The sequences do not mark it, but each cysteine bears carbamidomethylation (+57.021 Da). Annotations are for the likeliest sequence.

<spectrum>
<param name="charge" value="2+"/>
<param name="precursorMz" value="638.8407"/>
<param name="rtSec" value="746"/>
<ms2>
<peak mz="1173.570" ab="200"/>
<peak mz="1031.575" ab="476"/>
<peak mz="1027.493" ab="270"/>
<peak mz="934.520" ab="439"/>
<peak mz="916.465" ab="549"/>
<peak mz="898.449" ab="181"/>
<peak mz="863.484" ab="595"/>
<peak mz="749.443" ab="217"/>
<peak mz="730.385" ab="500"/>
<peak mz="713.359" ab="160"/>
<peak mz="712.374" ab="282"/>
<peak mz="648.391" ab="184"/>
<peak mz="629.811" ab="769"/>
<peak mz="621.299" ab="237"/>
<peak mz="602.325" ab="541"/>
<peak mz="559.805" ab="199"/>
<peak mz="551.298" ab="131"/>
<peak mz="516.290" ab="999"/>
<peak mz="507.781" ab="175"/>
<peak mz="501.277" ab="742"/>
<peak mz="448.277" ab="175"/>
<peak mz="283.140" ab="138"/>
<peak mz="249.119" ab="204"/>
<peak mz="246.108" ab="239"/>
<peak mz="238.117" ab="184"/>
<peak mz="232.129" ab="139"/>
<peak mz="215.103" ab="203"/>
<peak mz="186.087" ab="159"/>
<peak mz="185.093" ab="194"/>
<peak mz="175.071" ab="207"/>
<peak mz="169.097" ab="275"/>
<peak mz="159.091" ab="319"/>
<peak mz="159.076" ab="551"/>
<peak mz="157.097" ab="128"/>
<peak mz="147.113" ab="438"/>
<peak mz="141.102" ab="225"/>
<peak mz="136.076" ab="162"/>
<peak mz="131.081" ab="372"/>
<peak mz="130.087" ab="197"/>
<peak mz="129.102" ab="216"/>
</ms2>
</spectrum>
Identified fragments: 147.113 [y1]; 448.277 [y4]; 648.391 [y6]; 749.443 [y7]; 863.484 [y8]; 934.520 [y9]; 1031.575 [y10]; 516.290 [y10++]; 559.805 [y11++]; 159.076 [b2]; 246.108 [b3]; 129.102 [y1-H2O]; 130.087 [y1-NH3]; 507.781 [y10-NH3++]; 551.298 [y11-NH3++]; 131.081 [a2]; 141.102 [int. PA-CO]; 157.097 [int. SP-CO]; 169.097 [int. PA]; 185.093 [int. SP]; 186.087 [int. AN]; 283.140 [int. PAN]
Proposed peptide: SASPANTTVSTIK
Reliability: 99%
Runners-up: none
Precursor mass error: -0.2 ppm | From protein: Regulation of nuclear pre-mRNA domain-containing protein 2 (RPRD2, Q5VT52) | Residues: 562-574 | Organism: Homo sapiens | Observed mass: 1275.667 Da

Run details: Organism(s): Homo sapiens. Conditions of this sample: method: Q Exactive, LC-MS/MS. The fragments were produced by HCD.